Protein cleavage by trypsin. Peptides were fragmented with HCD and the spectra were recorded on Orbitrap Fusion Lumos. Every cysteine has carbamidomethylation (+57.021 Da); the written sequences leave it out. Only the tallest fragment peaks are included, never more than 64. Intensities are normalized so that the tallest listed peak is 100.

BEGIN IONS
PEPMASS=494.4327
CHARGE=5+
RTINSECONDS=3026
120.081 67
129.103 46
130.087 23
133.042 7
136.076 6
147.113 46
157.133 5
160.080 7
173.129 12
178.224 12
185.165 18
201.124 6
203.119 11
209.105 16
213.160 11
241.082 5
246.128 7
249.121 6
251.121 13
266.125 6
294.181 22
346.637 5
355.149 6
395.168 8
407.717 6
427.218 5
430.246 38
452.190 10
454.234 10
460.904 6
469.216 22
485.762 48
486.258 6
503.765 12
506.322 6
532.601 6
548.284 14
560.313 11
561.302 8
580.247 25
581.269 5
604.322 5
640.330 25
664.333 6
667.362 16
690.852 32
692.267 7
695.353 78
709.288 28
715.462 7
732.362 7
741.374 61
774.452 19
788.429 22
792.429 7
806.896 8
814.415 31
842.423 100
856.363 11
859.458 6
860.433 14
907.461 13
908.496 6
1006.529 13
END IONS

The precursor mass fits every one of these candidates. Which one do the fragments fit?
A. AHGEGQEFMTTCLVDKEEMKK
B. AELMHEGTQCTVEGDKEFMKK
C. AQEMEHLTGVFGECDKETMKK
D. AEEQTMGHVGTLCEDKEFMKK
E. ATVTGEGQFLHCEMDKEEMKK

Final answer: A, AHGEGQEFMTTCLVDKEEMKK. b and y ions matched to peaks: 22 for A, 1 for B, 1 for C, 2 for D and 5 for E.

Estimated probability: 0.99
Annotated peaks:
* 147.113 = y1
* 664.333 = y5
* 792.429 = y6
* 907.461 = y7
* 454.234 = y7(2+)
* 1006.529 = y8
* 503.765 = y8(2+)
* 560.313 = y9(2+)
* 640.330 = y10(2+)
* 427.218 = y10(3+)
* 690.852 = y11(2+)
* 460.904 = y11(3+)
* 741.374 = y12(2+)
* 806.896 = y13(2+)
* 209.105 = b2
* 266.125 = b3
* 395.168 = b4
* 452.190 = b5
* 580.247 = b6
* 709.288 = b7
* 355.149 = b7(2+)
* 856.363 = b8
* 129.103 = y1-H2O
* 130.087 = y1-NH3
* 732.362 = y12-H2O(2+)
* 692.267 = b7-NH3
* 346.637 = b7-NH3(2+)
* 185.165 = int(LV-CO)
* 213.160 = int(LV)
* 120.081 = Imm-F
* 133.042 = Imm-C(cam)